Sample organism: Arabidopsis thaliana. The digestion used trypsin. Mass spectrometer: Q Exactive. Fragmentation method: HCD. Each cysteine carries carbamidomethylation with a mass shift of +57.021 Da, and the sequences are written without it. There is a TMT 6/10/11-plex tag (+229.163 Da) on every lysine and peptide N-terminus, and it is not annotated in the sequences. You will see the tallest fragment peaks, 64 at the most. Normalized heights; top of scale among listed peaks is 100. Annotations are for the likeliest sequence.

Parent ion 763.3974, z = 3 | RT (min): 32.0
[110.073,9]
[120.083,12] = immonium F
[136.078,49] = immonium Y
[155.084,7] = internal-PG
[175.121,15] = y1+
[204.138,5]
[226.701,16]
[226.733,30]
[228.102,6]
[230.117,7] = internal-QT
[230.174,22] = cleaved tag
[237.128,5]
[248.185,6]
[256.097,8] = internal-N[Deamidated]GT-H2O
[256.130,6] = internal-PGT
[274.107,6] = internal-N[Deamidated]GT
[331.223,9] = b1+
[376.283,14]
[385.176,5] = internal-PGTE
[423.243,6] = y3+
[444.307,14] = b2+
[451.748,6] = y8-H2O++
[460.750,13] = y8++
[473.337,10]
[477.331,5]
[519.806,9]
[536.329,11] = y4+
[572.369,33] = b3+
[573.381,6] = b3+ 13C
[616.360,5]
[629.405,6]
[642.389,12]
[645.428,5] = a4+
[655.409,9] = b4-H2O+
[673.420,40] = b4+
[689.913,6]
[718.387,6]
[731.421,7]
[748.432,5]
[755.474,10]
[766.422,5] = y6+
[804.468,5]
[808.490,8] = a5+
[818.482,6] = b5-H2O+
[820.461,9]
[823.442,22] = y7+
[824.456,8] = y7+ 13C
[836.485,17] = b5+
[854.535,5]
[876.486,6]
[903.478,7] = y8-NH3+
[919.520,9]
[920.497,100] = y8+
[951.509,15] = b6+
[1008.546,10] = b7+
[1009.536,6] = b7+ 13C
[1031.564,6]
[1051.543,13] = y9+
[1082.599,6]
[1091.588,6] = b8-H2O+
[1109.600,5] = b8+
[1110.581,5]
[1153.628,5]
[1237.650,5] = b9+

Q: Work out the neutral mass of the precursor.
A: 2287.170 Da, i.e. (m/z − 1.00728) × 3.

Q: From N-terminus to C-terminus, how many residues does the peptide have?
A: It contains 18 residues.

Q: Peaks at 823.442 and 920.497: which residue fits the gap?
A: A difference of 97.055 is observed; it matches proline (P), residue mass 97.053.

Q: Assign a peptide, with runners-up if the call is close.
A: TLQTYN[Deamidated]GTQMPGTELTFR, probability 99%

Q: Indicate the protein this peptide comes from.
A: Polyadenylate-binding protein RBP47B' (RBP47B', Q8VXZ9), residues 81 to 98 (shared; other genes: 1).

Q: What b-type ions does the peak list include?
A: b1, b2, b3, b4, b5, b6, b7, b8 and b9.

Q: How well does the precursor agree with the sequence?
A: Against the calculated m/z of 763.3859, the error is +15.1 ppm.

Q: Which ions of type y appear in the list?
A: y1, y3, y4, y6, y7, y8 and y9.